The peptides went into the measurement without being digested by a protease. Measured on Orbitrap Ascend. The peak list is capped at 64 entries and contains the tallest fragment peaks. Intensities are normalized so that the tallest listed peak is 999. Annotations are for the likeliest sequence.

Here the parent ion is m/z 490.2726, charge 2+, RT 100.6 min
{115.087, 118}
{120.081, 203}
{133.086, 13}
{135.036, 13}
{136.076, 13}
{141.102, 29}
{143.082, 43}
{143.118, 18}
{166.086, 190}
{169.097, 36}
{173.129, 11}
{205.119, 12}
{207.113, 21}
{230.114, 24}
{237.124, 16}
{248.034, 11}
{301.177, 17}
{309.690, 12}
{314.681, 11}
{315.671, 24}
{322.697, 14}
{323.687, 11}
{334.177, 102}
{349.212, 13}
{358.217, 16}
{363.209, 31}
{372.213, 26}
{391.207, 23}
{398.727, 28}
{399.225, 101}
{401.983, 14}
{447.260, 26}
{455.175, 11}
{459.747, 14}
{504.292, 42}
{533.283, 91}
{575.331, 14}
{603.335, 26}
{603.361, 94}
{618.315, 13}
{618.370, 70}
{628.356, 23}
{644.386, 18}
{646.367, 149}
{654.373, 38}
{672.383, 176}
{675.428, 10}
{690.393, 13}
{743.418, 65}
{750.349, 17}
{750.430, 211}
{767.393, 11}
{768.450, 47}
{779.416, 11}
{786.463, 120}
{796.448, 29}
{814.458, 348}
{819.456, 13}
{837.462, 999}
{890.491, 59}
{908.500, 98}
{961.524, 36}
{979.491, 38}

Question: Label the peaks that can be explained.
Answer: [(166.086, "y1"), (237.124, "y2"), (334.177, "y3"), (447.260, "y4"), (603.361, "y5"), (750.430, "y6"), (837.462, "y7"), (908.500, "y8"), (143.082, "b2"), (230.114, "b3"), (533.283, "b5"), (646.367, "b6"), (323.687, "b6++"), (743.418, "b7"), (372.213, "b7++"), (814.458, "b8"), (819.456, "y7-H2O"), (890.491, "y8-H2O"), (628.356, "b6-H2O"), (314.681, "b6-H2O++"), (363.209, "b7-H2O++"), (796.448, "b8-H2O"), (398.727, "b8-H2O++"), (115.087, "a2"), (618.370, "a6"), (786.463, "a8"), (141.102, "PA-CO internal"), (169.097, "PA internal"), (391.207, "SFR internal"), (504.292, "SFRL internal"), (120.081, "Imm-F")]

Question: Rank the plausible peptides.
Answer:
- AASFRLPAF [0.99]

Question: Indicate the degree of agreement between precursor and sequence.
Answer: Since the calculated m/z is 490.2716, the error works out to +2.0 ppm.

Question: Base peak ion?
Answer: Ion y7 is the peak at m/z 837.462: the last 7 residues (SFRLPAF), charge 1+.